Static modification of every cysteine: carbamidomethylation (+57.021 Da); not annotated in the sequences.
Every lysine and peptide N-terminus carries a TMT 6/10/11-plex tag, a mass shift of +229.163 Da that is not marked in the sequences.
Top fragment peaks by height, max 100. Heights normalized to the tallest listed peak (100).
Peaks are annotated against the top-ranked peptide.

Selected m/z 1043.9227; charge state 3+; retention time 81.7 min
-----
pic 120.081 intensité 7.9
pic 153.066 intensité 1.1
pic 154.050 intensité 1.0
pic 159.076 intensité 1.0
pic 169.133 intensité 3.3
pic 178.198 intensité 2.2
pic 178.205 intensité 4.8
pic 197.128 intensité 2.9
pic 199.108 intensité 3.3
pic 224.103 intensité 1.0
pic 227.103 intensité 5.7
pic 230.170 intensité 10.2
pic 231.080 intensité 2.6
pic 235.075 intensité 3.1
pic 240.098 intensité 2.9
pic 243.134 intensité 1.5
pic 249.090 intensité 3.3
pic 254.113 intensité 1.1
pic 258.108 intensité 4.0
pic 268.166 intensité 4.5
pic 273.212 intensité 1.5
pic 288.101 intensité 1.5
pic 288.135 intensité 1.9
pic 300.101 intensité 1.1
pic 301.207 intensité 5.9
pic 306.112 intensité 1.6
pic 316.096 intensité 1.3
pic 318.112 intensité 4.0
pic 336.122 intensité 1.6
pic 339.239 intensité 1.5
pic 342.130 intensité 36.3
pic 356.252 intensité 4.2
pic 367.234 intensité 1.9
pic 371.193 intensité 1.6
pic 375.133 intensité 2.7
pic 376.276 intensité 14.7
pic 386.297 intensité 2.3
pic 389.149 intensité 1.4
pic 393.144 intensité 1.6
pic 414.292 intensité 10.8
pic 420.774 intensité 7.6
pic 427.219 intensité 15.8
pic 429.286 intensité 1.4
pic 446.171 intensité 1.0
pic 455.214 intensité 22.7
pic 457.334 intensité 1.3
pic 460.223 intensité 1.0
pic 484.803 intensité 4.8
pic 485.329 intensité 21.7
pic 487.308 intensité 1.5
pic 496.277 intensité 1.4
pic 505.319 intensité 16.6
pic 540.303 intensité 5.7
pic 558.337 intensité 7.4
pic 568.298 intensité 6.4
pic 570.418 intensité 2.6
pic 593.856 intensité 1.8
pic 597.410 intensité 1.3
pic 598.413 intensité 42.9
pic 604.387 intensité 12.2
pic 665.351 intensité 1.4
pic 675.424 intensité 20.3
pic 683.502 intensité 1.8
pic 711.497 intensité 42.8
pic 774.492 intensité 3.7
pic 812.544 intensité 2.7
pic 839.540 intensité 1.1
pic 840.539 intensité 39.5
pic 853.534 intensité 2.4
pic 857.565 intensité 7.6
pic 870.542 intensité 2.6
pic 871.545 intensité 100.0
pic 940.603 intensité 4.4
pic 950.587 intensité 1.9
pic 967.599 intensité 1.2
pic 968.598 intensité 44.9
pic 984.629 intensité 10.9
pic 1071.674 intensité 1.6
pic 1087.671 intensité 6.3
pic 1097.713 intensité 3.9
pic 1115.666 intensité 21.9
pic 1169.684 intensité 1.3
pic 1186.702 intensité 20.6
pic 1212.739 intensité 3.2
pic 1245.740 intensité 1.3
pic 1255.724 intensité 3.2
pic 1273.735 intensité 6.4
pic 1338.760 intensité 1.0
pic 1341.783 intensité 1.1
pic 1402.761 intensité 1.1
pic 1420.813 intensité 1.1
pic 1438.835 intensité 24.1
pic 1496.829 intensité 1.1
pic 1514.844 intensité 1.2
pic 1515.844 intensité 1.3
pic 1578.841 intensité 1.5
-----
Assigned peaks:
120.081  Imm-F
159.076  AS internal
169.133  PV-CO internal
197.128  PV internal
199.108  PE-CO internal
227.103  PE internal
230.170  intact tag
231.080  M(+15.99)T-H2O internal
235.075  SM(+15.99) internal
240.098  EQ-H2O internal
243.134  LE internal
249.090  M(+15.99)T internal
258.108  EQ internal
268.166  GIP internal
273.212  a1
288.101  ASM(+15.99)-H2O internal
301.207  b1
306.112  ASM(+15.99) internal
318.112  SM(+15.99)T-H2O internal
336.122  SM(+15.99)T internal
342.130  PED internal
367.234  PVAV internal
371.193  LEQ internal
376.276  y1
386.297  a2
393.144  SM(+15.99)TG internal
414.292  b2
455.214  IPED internal
457.334  a3
485.329  b3
487.308  y2-H2O
496.277  PVAVE internal
505.319  y2
568.298  PEDII internal
570.418  a4
598.413  b4
604.387  y3
665.351  PEDIIP internal
675.424  y4
683.502  a5
711.497  b5
774.492  y5
812.544  a6
840.539  b6
853.534  y6-H2O
871.545  y6
940.603  a7
950.587  b7-H2O
967.599  y7-NH3
968.598  b7
984.629  y7
1087.671  a8
1097.713  y8
1115.666  b8
1169.684  b9-NH3
1186.702  b9
1212.739  y9
1245.740  a10
1255.724  b10-H2O
1273.735  b10
1341.783  y10
1402.761  b11-H2O
1420.813  y11-H2O
1438.835  y11
1514.844  b13-CH4SO
1515.844  b13-CH4SO isotope
1578.841  b13
Ranked matches:
1. AIALLEQFASM(+15.99)TGIPEDIIPVAVEK (prob. 99%)
PTMs: oxidation on M11 | Elemental formula: C137[13C]8H239N29[15N]2O42S | Calculated mass: 3128.7449 Da | Precursor mass error: +0.4 ppm | Backbone bonds with an ion: 22 of 24 | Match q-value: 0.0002 | Source protein: Carboxylesterase 1F (Ces1f, Q91WU0) | Residues: 376-400 | Taxon: Mus musculus | Order not shown by the fragments: M11-G13

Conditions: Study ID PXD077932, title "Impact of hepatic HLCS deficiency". The sample derives from Mus musculus. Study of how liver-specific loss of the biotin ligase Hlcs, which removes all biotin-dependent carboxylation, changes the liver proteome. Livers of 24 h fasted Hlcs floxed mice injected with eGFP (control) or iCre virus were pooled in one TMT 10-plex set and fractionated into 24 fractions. Sample conditions: run type: fraction series; material: liver; genotype: Hlcs floxed; time: 24 h fasted; tmt mix: eGFP-injected control and iCre-injected Hlcs liver knockout; fraction: 12. The enzyme used for digestion was trypsin. Fragmentation: HCD; instrument: Orbitrap Fusion Lumos.